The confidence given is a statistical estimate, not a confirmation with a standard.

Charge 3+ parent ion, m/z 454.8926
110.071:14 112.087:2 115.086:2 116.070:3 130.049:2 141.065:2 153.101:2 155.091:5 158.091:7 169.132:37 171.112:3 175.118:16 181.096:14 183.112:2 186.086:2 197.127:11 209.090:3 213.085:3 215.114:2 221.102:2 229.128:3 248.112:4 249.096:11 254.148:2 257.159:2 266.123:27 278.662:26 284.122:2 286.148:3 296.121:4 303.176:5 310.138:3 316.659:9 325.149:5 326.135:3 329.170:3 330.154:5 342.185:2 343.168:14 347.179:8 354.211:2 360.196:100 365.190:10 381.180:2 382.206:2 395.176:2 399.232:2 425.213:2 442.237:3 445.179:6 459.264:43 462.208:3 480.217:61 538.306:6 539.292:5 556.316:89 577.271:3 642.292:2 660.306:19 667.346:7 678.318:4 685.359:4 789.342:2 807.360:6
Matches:
1. HQVDPTEPVGGAR: near certain, 99%
Modifications: none; Calculated mass: 1361.6688 Da; Mass error: -9.4 ppm; Intensity explained: 85%; Cleavages seen: 10 of 12; Protein's organism: Homo sapiens; Order not shown by the fragments: H1-Q2, G11-A12
Peak assignments:
y4 360.196
y6 556.316
b4 480.217
y5 459.264
PV-CO internal 169.132
b2 266.123
y6^2+ 278.662
b6-H2O 660.306
y1 175.118
y4-NH3 343.168
H immonium 110.071
PV internal 197.127
b2-NH3 249.096
b3 365.190
b3-H2O 347.179
y1-NH3 158.091
y7-H2O 667.346
b7 807.360
y3 303.176
y6-NH3 539.292
y7 685.359
b2-H2O 248.112
b6 678.318
y3-NH3 286.148
b5 577.271
y9^2+ 442.237
DP internal 213.085
b4-H2O 462.208
y2-NH3 229.128
b7-H2O^2+ 395.176
b7-H2O 789.342
PVG internal 254.148
y4-H2O 342.185
GGA internal 186.086
PVGGA internal 382.206
R-NH3 immonium 112.087

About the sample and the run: Source organism: Homo sapiens. Fragmentation was done with HCD.